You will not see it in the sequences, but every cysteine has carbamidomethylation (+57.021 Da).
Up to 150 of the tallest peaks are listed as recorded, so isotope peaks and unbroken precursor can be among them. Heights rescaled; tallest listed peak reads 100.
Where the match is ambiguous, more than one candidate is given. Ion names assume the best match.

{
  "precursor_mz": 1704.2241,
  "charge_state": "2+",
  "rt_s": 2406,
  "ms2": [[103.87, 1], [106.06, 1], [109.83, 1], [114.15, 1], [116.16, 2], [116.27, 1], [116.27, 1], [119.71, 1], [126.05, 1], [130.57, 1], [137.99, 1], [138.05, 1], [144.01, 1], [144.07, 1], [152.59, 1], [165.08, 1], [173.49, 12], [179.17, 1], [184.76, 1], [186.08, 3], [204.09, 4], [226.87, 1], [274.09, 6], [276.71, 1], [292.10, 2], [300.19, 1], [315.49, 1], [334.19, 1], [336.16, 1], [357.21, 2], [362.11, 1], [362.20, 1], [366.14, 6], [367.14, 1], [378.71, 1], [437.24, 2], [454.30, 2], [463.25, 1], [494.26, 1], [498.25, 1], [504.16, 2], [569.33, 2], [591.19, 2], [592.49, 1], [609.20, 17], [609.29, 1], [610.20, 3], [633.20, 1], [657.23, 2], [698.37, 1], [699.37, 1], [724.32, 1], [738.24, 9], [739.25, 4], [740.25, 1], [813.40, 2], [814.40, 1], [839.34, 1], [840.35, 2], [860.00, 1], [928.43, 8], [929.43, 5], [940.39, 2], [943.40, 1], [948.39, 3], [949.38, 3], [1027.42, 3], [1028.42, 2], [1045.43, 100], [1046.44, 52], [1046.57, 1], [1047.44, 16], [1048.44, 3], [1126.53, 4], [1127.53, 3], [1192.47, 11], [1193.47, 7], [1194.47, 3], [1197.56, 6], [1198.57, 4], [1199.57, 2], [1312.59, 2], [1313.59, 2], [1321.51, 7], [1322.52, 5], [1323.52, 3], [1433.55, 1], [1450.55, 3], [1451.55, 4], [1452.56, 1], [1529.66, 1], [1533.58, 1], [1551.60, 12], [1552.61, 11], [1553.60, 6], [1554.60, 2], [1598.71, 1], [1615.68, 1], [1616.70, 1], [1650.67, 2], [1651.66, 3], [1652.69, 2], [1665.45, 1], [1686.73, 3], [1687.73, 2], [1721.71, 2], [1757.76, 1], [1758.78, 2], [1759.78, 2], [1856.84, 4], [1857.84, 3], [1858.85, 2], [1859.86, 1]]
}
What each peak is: 609.20 y6 | 738.24 y7 +E | 948.39 y9 +PL | 1045.43 y10 +P | 1192.47 y11 +M[Oxidation] | 1321.51 y12 +E | 1450.55 y13 +E | 1551.60 y14 +T | 1650.67 y15 +V | 1721.71 y16 +A | 454.30 b5 | 569.33 b6 +D | 698.37 b7 +E | 813.40 b8 +D | 928.43 b9 +D | 1126.53 b11 +PT | 1197.56 b12 +A | 1312.59 b13 +D | 1615.68 b16 +DTS | 1686.73 b17 +A | 1757.76 b18 +A | 1856.84 b19 +V | 591.19 y6-18 | 1027.42 y10-18 | 1533.58 y14-18 | 437.24 int(PPLE) | 494.26 int(PPLEG) | 609.29 int(PPLEGD) | 610.20 y6 iso1 | 699.37 b7 iso1 | 739.25 y7 iso1 | 740.25 y7 iso2 | 814.40 b8 iso1 | 929.43 b9 iso1 | 949.38 y9 iso1 | 1028.42 y10-18 iso1 | 1046.44 y10 iso1 | 1047.44 y10 iso2 | 1048.44 y10 iso3 | 1127.53 b11 iso1 | 1193.47 y11 iso1 | 1194.47 y11 iso2 | 1198.57 b12 iso1 | 1199.57 b12 iso2 | 1313.59 b13 iso1 | 1322.52 y12 iso1 | 1323.52 y12 iso2 | 1451.55 y13 iso1 | 1452.56 y13 iso2 | 1552.61 y14 iso1 | 1553.60 y14 iso2 | 1554.60 y14 iso3 | 1616.70 b16 iso1 | 1687.73 b17 iso1 | 1857.84 b19 iso1 | 1858.85 b19 iso2 | 1859.86 b19 iso3
Possible sequences:
1. LGLGIDEDDPTADDTSAAVTEEM[Oxidation]PPLEGDDDTS, probability 99%
Modifications: oxidation on M23 | Molecular formula: C138H215N33O65S | Share of listed intensity explained: 80% | Protein's organism: Homo sapiens | Measured neutral mass: 3406.434 Da | Order not shown by the fragments: L1-I5, P10-T11, D14-S16, P25-L26, G28-S33

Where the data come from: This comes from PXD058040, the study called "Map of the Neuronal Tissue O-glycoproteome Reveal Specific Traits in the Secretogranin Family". Organism: Homo sapiens. Sample conditions: strain: SH-SY5Y; material: conditioned culture medium (secretome); genotype: wild type; medium: serum-free RPMI. Digestion: trypsin. How were the spectra acquired? On Orbitrap Fusion, using HCD.